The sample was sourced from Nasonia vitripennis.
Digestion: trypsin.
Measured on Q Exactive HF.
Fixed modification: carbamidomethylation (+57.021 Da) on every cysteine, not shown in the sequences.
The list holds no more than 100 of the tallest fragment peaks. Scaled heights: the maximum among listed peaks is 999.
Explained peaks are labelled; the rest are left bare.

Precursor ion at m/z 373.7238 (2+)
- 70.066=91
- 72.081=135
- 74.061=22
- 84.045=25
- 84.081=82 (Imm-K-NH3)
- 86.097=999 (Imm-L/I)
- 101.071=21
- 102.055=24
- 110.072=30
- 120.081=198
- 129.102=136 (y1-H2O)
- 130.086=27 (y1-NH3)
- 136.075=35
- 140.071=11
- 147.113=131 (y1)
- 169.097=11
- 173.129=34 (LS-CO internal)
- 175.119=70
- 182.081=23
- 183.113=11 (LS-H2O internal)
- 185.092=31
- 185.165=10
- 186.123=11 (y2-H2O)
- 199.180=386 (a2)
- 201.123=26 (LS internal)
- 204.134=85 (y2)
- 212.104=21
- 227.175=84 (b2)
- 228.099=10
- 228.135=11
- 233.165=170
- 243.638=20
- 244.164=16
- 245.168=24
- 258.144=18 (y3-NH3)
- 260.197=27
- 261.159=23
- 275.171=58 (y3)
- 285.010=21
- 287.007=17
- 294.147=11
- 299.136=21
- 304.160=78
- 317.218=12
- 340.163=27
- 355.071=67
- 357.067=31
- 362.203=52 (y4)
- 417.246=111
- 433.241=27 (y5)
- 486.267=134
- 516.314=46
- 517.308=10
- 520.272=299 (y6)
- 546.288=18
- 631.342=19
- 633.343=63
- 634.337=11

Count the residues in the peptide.
Peptide length = 8 residues.

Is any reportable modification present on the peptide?
The answer is no.

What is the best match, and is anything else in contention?
LLSASAGK - very strong, 99%

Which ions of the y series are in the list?
y1, y2, y3, y4, y5 and y6.

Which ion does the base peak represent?
m/z 86.097, ion Imm-L/I, the immonium ion of leucine or isoleucine.